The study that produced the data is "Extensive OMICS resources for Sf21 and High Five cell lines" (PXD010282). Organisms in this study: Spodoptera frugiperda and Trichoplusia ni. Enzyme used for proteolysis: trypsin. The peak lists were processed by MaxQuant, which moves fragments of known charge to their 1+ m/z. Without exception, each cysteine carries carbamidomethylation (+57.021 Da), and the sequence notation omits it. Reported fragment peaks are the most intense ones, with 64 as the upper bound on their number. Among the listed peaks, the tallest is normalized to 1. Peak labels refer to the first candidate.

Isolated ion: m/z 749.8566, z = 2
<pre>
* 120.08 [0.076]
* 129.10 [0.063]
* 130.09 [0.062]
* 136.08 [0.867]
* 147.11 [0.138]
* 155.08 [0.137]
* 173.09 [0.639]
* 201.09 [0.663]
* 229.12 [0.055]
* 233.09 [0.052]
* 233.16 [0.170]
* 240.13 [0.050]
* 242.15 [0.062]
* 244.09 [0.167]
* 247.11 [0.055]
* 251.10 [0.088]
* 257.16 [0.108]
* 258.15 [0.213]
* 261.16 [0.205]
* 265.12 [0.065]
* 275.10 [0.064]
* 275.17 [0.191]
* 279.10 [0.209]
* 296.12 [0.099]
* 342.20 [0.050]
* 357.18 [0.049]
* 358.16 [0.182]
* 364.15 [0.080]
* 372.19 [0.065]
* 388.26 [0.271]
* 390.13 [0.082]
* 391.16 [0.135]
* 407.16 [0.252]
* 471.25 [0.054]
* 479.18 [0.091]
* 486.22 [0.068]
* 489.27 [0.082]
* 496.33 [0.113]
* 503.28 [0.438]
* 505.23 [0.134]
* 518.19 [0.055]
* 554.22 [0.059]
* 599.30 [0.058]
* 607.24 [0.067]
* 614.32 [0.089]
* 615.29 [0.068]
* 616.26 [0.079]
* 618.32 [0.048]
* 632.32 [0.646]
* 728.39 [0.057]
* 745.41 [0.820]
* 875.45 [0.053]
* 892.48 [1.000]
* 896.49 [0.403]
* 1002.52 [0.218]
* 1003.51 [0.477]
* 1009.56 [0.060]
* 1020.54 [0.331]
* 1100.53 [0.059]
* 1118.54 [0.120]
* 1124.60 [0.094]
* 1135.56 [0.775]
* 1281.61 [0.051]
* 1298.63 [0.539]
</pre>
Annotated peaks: y1 +K at 147.11, y2 +Q at 275.17, y3 +L at 388.26, y4 +D at 503.28, y5 +E at 632.32, y6 +L at 745.41, y7 +F at 892.48, y8 +Q at 1020.54, y9 +D at 1135.56, y10 +Y at 1298.63, b2 +AE at 201.09, b3 +Y at 364.15, b4 +D at 479.18, b5 +Q at 607.24, y1-H2O at 129.10, y1-NH3 at 130.09, y2-H2O at 257.16, y2-NH3 at 258.15, y5-H2O at 614.32, y6-NH3 at 728.39, y7-NH3 at 875.45, y8-H2O at 1002.52, y8-NH3 at 1003.51, y9-NH3 at 1118.54, y10-NH3 at 1281.61, a2 at 173.09, internal DL at 229.12, internal FL-CO at 233.16, internal LQ at 242.15, internal DQ at 244.09, internal YD-CO at 251.10, internal FL at 261.16, internal YD at 279.10, internal DLQ at 357.18, internal LED at 358.16, internal DQF at 391.16, internal YDQ at 407.16, internal LEDL at 471.25, internal EDLQ at 486.22, internal FLED at 505.23, internal YDQF at 554.22, Imm-F at 120.08, Imm-Y at 136.08
Proposed peptide: AEYDQFLEDLQK [very high]
Formula: C67H99N15O24
Error: -0.1 ppm
Bonds covered: 10 of 11
Neutral mass: 1497.699 Da
Termini: one end was not made by the enzyme